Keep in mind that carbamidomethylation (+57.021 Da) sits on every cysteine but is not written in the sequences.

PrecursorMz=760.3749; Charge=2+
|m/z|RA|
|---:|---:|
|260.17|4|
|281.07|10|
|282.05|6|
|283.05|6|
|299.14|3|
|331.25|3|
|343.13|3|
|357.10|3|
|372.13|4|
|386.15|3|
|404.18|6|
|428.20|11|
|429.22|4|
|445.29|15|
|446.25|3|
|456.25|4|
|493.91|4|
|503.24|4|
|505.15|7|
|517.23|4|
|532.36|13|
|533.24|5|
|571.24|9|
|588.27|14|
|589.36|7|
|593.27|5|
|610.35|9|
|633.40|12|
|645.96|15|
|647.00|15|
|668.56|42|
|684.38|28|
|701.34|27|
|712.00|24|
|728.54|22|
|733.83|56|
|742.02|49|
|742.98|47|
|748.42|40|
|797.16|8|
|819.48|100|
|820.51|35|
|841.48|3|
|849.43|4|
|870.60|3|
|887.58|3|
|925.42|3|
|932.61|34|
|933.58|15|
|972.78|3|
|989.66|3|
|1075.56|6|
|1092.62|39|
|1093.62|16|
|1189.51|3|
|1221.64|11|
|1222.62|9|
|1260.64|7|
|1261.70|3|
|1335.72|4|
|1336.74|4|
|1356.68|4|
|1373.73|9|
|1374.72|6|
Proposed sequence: ALNECIAS[+27.9949]TSNALK
Est. probability: 0.90
Mass error: +0.3 ppm
Bonds covered: 12 of 13
Protein: Transcription regulatory protein SNF12 (SNF12, P53628)
Taxon: Saccharomyces cerevisiae
Order not fixed by the main ion series: A1-L2
Explained peaks: y8 = 819.48, y12^2 = 668.56, y7 = 748.42, y10 = 1092.62, y8 13C = 820.51, y9 = 932.61, b6-NH3 = 684.38, b6 = 701.34, y10 13C = 1093.62, y9 13C = 933.58, y4 = 445.29, b5 = 588.27, y5 = 532.36, y6 = 633.40, b4 = 428.20, y11 = 1221.64, b3-H2O = 281.07, y11 13C = 1222.62, b5-NH3 = 571.24, b13 = 1373.73, b12 = 1260.64, b5 13C = 589.36, b13 13C = 1374.72, y5 13C = 533.24, y12 = 1335.72, b4 13C = 429.22, b13-NH3 = 1356.68, y2 = 260.17, y12 13C = 1336.74, b3 = 299.14, b11 = 1189.51, y4 13C = 446.25, b8 = 887.58, y3 = 331.25, b12 13C = 1261.70

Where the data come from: Taxonomy: Saccharomyces cerevisiae. The study asks whether the histone H3K4 methyltransferase complex SET1C/COMPASS interacts with and methylates the SWI/SNF remodeler subunit Snf2 in vivo. GFP-tagged Snf2 was affinity-purified with GFP nanobodies from wild-type and set1 deletion yeast strains (three biological replicates each, plus untagged controls), and co-purifying proteins and modifications were identified by LC-MS/MS. Proteins were proteolysed with trypsin. Instrument for these spectra: Orbitrap Fusion. MS2 resolution: low (0.5 m/z tolerance).